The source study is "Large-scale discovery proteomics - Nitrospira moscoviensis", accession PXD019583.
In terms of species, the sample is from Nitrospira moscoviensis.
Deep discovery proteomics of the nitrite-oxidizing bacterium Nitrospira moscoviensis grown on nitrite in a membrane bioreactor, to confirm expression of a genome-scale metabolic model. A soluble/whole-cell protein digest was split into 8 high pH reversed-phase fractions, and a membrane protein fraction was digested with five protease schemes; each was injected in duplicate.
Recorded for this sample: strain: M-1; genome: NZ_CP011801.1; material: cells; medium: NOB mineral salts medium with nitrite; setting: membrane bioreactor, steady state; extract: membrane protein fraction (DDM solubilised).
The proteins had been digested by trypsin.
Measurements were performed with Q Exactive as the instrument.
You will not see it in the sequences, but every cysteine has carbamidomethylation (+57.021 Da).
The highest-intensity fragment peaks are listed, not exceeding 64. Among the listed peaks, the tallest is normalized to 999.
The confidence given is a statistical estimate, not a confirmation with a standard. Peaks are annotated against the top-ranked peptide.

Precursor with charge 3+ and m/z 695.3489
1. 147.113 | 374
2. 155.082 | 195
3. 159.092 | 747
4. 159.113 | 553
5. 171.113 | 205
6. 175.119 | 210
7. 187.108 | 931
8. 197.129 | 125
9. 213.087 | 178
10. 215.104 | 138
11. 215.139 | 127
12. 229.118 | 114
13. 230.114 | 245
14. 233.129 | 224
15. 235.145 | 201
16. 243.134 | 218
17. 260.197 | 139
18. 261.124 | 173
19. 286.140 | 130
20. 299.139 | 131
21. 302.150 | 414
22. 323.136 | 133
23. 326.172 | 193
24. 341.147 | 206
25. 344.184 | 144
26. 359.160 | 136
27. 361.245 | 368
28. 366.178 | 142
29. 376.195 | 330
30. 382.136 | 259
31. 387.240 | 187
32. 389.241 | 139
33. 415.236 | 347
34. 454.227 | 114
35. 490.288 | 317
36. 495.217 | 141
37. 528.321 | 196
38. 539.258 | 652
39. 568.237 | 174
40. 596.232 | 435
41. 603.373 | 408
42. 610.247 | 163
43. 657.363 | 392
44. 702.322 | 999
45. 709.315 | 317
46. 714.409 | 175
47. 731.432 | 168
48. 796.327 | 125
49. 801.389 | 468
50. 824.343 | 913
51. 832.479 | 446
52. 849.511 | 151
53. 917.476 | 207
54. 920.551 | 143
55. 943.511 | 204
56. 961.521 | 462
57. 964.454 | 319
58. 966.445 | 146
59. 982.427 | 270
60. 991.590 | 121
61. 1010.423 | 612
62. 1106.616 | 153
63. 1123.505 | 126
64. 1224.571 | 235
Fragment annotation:
147.113: y1
159.092: imm(W)
187.108: a2
197.129: int(TI-H2O)
215.104: b2
215.139: int(TI)
229.118: int(ID)
230.114: int(TQ)
243.134: int(IE)
260.197: y2
326.172: int(IET-H2O)
344.184: int(IET)
361.245: y3
366.178: int(HID)
382.136: int(DEH)
490.288: y4
495.217: int(DEHI)
568.237: a5
596.232: b5
603.373: y5
709.315: b6
714.409: y6-NH3
731.432: y6
824.343: b7
832.479: y7
943.511: y8-H2O
961.521: y8
982.427: a8
1010.423: b8
1123.505: b9
Ranking:
1. DVDEHIDWIETQLETIK | 0.99
Modified residues: none
Calculated monoisotopic mass: 2083.0110 Da
Precursor mass error: +6.7 ppm
Protein match: Bacterioferritin (bfrB, A0A0K2G8K8)
Protein positions: 126-142
Protein's organism: Nitrospira moscoviensis
Measured neutral mass: 2083.025 Da
Stretches of unproven order: D1-V2, D3-H5